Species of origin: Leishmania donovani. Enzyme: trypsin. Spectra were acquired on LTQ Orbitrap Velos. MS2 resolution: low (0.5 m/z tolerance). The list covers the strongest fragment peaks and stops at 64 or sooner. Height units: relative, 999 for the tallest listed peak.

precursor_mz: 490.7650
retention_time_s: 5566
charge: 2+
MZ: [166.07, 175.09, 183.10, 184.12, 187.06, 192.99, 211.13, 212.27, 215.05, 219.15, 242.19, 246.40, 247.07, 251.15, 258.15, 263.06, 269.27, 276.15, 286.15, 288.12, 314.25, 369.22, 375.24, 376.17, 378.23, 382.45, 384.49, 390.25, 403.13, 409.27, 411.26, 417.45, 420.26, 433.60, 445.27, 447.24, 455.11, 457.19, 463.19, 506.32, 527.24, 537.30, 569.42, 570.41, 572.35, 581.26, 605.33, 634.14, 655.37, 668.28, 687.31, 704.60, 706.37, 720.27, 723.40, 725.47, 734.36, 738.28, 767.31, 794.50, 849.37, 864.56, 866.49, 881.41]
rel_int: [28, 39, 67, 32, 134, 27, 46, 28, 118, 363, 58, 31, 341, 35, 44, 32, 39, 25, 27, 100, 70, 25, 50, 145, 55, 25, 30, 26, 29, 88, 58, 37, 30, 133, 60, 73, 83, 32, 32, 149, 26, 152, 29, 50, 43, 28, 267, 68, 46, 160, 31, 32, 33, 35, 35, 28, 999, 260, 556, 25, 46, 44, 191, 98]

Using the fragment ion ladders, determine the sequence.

The precursor m/z of 490.7650 at charge 2+ translates to a neutral mass of 979.515 Da.

Series: y; read from: C-terminus; start: water plus a proton (19.018):
y2 276.15: +257.13 = a gap that could be A + W, or C(+57.02) + P, or E + K/Q, or R + T
y3 375.24: +99.09 = V
y4 506.32: +131.08 = M
y5 605.33: +99.01 = V
y6 734.36: +129.03 = E
y7 881.41: +147.05 = F
From the final y ion to the full peptide (MH+): 99.11 = V

b fragments, read from the N-terminus, starting with one proton (1.007):
b2 247.07: +246.06 = a gap that could be D + M, or F + V, or M(+15.99) + V
b3 376.17: +129.10 = E

The steps fix VFEVMV{257.13}, where a mass stands for residues that they leave open.

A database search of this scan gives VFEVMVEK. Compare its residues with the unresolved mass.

257.13 = EK (calculated 257.138)
Whole peptide: calculated 979.505 Da, measured 979.515.

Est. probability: 0.99
Fragment ions: y2 at 276.15, y3 at 375.24, y4 at 506.32, y5 at 605.33, y6 at 734.36, y7 at 881.41, b2 at 247.07, b3 at 376.17, y2-H2O at 258.15, b4-H2O at 457.19, b6-H2O at 687.31, a2 at 219.15, a4 at 447.24